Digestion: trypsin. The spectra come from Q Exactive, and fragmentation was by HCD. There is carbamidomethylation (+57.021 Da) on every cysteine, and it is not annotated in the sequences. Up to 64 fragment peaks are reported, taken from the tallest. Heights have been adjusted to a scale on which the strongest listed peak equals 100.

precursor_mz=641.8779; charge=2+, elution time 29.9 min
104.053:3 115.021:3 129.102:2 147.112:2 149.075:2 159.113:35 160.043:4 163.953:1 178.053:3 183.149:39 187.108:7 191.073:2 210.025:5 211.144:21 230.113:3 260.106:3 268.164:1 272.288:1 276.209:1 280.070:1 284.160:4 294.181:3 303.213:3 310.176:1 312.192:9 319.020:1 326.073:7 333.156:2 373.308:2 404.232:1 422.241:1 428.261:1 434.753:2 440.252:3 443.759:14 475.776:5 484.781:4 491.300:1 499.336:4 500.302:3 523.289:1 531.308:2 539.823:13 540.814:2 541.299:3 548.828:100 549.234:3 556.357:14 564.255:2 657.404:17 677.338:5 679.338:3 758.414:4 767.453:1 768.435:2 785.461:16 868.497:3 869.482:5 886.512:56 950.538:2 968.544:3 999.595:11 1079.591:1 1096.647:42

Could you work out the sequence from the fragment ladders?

Precursor at m/z 641.8779 and 2+, hence neutral mass 1281.741 Da.

y series, reading in from the C-terminus, initial value water plus a proton (19.018):
y1 147.112: +128.094 = K
y2 303.213: +156.101 = R
y4 499.336: +196.123 = perhaps P + V (order unknown)
y5 556.357: +57.021 = G
y6 657.404: +101.047 = T
y7 785.461: +128.057 = Q
y8 886.512: +101.051 = T
y9 999.595: +113.083 = L/I
y10 1096.647: +97.052 = P
Last y -> MH+ (whole peptide): 186.10 = perhaps S + V (order unknown)

b series | from N-terminus | start H+ (1.007):
b2 187.108: +186.101 = perhaps S + V (order unknown)
b3 284.160: +97.052 = P

Together the steps give {186.101}PLTQTG{196.123}RK, with each open stretch written as its mass. Each L may be isoleucine.

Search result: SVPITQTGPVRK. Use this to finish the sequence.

The gap of 186.101 is SV, calculated 186.100.
The gap of 196.123 is PV, calculated 196.121.
Total: 1281.740 Da calculated, 1281.741 Da from the precursor.

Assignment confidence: confident
Fragment ions: 147.112 (y1) | 303.213 (y2) | 499.336 (y4) | 556.357 (y5) | 657.404 (y6) | 785.461 (y7) | 886.512 (y8) | 443.759 (y8++) | 999.595 (y9) | 500.302 (y9++) | 1096.647 (y10) | 548.828 (y10++) | 187.108 (b2) | 284.160 (b3) | 129.102 (y1-H2O) | 767.453 (y7-H2O) | 768.435 (y7-NH3) | 868.497 (y8-H2O) | 869.482 (y8-NH3) | 434.753 (y8-H2O++) | 491.300 (y9-H2O++) | 539.823 (y10-H2O++) | 159.113 (a2) | 183.149 (internal PI-CO) | 211.144 (internal PI) | 230.113 (internal TQ) | 294.181 (internal PIT-H2O) | 312.192 (internal PIT) | 440.252 (internal PITQ) | 541.299 (internal PITQT)